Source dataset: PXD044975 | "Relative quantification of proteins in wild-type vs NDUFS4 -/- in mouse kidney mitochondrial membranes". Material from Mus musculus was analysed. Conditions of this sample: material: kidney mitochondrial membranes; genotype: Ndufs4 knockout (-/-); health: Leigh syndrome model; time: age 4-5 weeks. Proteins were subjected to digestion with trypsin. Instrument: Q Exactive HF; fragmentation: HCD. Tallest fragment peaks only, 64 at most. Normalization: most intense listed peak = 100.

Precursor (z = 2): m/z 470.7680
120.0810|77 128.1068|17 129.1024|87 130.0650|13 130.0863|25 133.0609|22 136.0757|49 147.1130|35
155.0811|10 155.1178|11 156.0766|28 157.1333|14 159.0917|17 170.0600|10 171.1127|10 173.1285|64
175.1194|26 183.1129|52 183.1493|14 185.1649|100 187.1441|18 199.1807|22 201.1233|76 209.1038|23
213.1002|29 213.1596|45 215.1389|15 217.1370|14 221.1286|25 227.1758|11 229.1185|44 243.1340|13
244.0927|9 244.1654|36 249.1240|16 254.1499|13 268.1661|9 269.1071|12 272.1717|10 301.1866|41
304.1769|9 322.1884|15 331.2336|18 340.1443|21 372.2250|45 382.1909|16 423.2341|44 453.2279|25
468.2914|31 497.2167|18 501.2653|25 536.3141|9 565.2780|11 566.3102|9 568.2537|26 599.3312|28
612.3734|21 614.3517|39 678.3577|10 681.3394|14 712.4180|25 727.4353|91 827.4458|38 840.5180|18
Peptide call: LDIMHALK
Conf.: 99%
Mods: none
Elemental formula: C42H73N11O11S
Calculated mass: 939.5212 Da
Error: +0.3 ppm
Bond coverage: 7 of 7
Species: Mus musculus
Precursor neutral mass: 939.521 Da
Stretches of unproven order: none
Fragment assignments:
120.0810|77 [n/a] 128.1068|17 [n/a] 129.1024|87 [y1-H2O] 130.0650|13 [n/a] 130.0863|25 [y1-NH3] 133.0609|22 [n/a] 136.0757|49 [n/a] 147.1130|35 [y1]
155.0811|10 [n/a] 155.1178|11 [n/a] 156.0766|28 [n/a] 157.1333|14 [n/a] 159.0917|17 [n/a] 170.0600|10 [n/a] 171.1127|10 [n/a] 173.1285|64 [n/a]
175.1194|26 [n/a] 183.1129|52 [n/a] 183.1493|14 [n/a] 185.1649|100 [n/a] 187.1441|18 [n/a] 199.1807|22 [n/a] 201.1233|76 [a2] 209.1038|23 [n/a]
213.1002|29 [n/a] 213.1596|45 [n/a] 215.1389|15 [n/a] 217.1370|14 [n/a] 221.1286|25 [n/a] 227.1758|11 [n/a] 229.1185|44 [b2] 243.1340|13 [n/a]
244.0927|9 [n/a] 244.1654|36 [n/a] 249.1240|16 [n/a] 254.1499|13 [n/a] 268.1661|9 [n/a] 269.1071|12 [n/a] 272.1717|10 [n/a] 301.1866|41 [n/a]
304.1769|9 [n/a] 322.1884|15 [n/a] 331.2336|18 [y3] 340.1443|21 [n/a] 372.2250|45 [n/a] 382.1909|16 [n/a] 423.2341|44 [n/a] 453.2279|25 [n/a]
468.2914|31 [y4] 497.2167|18 [n/a] 501.2653|25 [n/a] 536.3141|9 [n/a] 565.2780|11 [n/a] 566.3102|9 [n/a] 568.2537|26 [n/a] 599.3312|28 [y5]
612.3734|21 [n/a] 614.3517|39 [n/a] 678.3577|10 [n/a] 681.3394|14 [b6] 712.4180|25 [y6] 727.4353|91 [n/a] 827.4458|38 [y7] 840.5180|18 [n/a]